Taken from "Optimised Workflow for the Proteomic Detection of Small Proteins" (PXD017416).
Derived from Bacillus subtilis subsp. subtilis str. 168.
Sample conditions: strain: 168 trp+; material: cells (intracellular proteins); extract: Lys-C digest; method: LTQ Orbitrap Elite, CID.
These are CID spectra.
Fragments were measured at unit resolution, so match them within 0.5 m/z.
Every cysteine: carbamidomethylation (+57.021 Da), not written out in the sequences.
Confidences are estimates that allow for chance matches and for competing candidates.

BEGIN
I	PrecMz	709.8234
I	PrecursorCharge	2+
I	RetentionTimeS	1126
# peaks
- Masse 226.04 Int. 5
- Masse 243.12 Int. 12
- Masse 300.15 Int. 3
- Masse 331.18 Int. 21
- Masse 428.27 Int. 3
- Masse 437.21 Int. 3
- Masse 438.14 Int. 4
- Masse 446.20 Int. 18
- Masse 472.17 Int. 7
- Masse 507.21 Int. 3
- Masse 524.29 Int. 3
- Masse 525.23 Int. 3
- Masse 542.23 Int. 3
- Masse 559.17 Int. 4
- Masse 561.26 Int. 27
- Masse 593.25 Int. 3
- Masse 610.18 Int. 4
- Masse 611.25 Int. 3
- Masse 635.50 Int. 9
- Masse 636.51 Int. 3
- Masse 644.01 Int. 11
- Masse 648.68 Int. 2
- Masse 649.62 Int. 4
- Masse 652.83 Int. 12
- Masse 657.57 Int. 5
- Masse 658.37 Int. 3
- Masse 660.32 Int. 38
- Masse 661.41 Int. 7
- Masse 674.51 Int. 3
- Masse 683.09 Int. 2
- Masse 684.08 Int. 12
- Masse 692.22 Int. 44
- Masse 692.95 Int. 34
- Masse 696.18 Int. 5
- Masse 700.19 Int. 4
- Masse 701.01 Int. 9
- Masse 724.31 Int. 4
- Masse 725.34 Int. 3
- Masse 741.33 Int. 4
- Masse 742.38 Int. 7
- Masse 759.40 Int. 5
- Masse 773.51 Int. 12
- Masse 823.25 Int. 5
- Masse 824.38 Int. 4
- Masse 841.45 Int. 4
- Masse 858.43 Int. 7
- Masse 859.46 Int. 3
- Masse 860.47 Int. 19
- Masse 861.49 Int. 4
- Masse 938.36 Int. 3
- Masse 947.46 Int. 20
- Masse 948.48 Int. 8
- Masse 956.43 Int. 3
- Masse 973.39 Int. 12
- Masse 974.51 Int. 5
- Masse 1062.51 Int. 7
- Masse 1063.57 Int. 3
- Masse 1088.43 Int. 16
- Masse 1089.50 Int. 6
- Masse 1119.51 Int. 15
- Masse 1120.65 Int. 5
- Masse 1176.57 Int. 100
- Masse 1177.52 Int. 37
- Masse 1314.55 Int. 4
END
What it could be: {"NQGGDSSIVDDPSK": "very strong"}
Monoisotopic mass: 1417.6321 Da
Precursor mass error: +0.1 ppm
Explained intensity: 73%
Cleavages seen: 11 of 13
Protein match: Pyrimidine-nucleoside phosphorylase (pdp, P39142)
Organism: Bacillus subtilis
Precursor neutral mass: 1417.632 Da
Stretches of unproven order: P12-K14
Explained peaks: {"b2-NH3": 226.04, "b2": 243.12, "b3": 300.15, "y3": 331.18, "y4-H2O": 428.27, "y4": 446.20, "b5": 472.17, "b6-NH3": 542.23, "b6": 559.17, "y5": 561.26, "y13-H2O++": 644.01, "y13++": 652.83, "y6": 660.32, "y6 M+1": 661.41, "precursor-H2O++": 701.01, "b8-H2O": 741.33, "b8-NH3": 742.38, "b8": 759.40, "y7": 773.51, "b9-NH3": 841.45, "b9": 858.43, "b9 M+1": 859.46, "y8": 860.47, "y8 M+1": 861.49, "y9": 947.46, "y9 M+1": 948.48, "b10-NH3": 956.43, "b10": 973.39, "b10 M+1": 974.51, "y10": 1062.51, "y10 M+1": 1063.57, "b11": 1088.43, "b11 M+1": 1089.50, "y11": 1119.51, "y11 M+1": 1120.65, "y12": 1176.57, "y12 M+1": 1177.52}